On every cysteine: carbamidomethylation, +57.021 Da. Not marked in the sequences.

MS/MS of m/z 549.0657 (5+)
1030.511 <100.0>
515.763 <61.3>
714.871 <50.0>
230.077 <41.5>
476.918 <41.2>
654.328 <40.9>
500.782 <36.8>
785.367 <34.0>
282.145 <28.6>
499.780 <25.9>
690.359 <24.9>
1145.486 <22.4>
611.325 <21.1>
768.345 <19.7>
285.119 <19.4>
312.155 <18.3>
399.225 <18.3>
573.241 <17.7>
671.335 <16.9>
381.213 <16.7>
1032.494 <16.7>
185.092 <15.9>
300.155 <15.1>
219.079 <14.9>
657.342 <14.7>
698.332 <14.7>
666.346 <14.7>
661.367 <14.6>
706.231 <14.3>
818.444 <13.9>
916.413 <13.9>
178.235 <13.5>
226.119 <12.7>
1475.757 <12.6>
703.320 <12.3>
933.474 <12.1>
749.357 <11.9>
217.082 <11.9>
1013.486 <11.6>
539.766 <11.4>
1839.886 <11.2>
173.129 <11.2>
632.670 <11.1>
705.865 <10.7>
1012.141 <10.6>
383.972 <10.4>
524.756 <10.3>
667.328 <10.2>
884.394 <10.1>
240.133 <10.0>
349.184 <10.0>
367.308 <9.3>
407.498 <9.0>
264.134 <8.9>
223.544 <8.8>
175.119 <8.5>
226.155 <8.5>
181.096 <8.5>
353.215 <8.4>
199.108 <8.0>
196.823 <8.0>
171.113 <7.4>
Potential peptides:
  GGDMSEEKPVDPAPTTVPDGENKKDK, 90%
Mods: none | Precursor mass error: +2.2 ppm | Share of listed intensity explained: 46% | Backbone bonds with an ion: 9 of 25 | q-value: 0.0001 | Organism: Mus musculus | Neutral mass: 2740.292 Da
Marked peaks: {"1030.511": "y9", "515.763": "y9++", "714.871": "y13++", "230.077": "b3", "476.918": "y13+++", "282.145": "internal PTT-H2O", "1145.486": "b11", "312.155": "internal PVD", "399.225": "internal PTTV", "573.241": "b11++", "381.213": "y6++", "300.155": "internal PTT", "657.342": "y12-H2O++", "666.346": "y12++", "706.231": "b7", "818.444": "y7", "933.474": "y8", "1013.486": "y9-NH3", "705.865": "y13-H2O++"}

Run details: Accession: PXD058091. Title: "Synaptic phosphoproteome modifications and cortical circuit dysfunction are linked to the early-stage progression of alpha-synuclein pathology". Sample origin: Mus musculus. Sample details: strain: C57; material: sensorimotor cortex homogenate; treatment: alpha-synuclein preformed fibrils; time: 3 months post-injection; extract: phosphopeptide enrichment (PolyMAC). For digestion, trypsin was used. The peptide ions were fragmented by HCD; the mass spectrometer was Orbitrap Fusion Lumos.